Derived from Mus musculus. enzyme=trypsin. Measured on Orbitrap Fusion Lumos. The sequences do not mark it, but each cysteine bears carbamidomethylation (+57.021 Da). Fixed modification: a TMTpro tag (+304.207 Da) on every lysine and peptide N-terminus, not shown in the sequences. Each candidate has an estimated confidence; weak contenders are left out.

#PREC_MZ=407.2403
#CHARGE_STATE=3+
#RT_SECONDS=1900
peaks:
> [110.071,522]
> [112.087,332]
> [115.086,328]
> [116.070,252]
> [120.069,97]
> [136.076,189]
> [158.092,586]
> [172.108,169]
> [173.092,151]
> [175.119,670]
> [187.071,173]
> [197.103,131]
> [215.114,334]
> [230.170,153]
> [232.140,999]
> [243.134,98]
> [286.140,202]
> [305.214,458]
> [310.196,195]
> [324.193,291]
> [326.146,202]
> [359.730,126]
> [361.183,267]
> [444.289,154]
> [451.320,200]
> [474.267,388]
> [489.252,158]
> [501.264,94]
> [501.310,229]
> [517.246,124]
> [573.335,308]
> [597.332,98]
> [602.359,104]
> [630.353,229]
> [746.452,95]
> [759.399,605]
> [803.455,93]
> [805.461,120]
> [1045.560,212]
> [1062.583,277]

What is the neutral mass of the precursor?
1218.699 Da, which is the difference m/z − 1.00728 multiplied by 3.

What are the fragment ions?
175.12 y1, 232.14 y2, 361.18 y3, 474.27 y4, 573.34 y5, 759.40 y7, 324.19 b3 2+, 746.45 b4, 158.09 y1-NH3, 215.11 y2-NH3, 501.31 b2-NH3, 630.35 b3-NH3, 187.07 int. GE, 243.13 int. LE, 286.14 int. GEV, 112.09 imm R-NH3, 305.21 tag ion

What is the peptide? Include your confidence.
RGEVLEGR (0.99)

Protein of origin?
2-oxoglutarate and iron-dependent oxygenase domain-containing protein 3 (Ogfod3, Q9D136), residues 73 to 80.